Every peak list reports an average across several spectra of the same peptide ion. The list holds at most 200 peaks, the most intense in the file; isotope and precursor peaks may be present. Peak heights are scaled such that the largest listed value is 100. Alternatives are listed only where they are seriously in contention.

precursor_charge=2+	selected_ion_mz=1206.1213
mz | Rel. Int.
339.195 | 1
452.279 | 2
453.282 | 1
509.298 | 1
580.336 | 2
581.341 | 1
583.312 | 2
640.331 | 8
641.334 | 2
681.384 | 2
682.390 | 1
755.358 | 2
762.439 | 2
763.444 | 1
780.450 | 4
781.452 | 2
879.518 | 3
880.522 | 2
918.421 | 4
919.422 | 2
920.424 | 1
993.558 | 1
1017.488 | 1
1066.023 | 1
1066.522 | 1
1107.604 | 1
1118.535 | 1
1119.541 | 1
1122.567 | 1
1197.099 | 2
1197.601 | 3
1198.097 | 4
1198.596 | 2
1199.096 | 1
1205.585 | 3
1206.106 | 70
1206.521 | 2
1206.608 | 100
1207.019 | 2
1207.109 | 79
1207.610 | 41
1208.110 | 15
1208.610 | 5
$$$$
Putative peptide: APIGIGATVVNNWTVYDGPGPNAK (0.99)
Modified residues: none | Formula: C109H167N29O33 | Intensity explained: 92% | Order taken from the database: A1-G4, P19-K24
Annotated peaks: 339.195 -> b4, 452.279 -> b5, 453.282 -> b5 iso1, 509.298 -> b6, 580.336 -> b7, 581.341 -> b7 iso1, 583.312 -> y6, 640.331 -> y7, 641.334 -> y7 iso1, 681.384 -> b8, 682.390 -> b8 iso1, 755.358 -> y8, 762.439 -> b9-18, 763.444 -> b9-18 iso1, 780.450 -> b9, 781.452 -> b9 iso1, 879.518 -> b10, 880.522 -> b10 iso1, 918.421 -> y9, 919.422 -> y9 iso1, 920.424 -> y9 iso2, 993.558 -> b11, 1017.488 -> y10, 1107.604 -> b12, 1118.535 -> y11, 1119.541 -> y11 iso1, 1197.099 -> precursor-18^2, 1197.601 -> precursor-17^2, 1198.097 -> precursor-17^2 iso1, 1198.596 -> precursor-17^2 iso2, 1199.096 -> precursor-17^2 iso3, 1206.106 -> precursor^2, 1206.608 -> precursor^2 iso1, 1207.109 -> precursor^2 iso2, 1207.610 -> precursor^2 iso3

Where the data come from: The sample originates from Zea mays. These are CID spectra.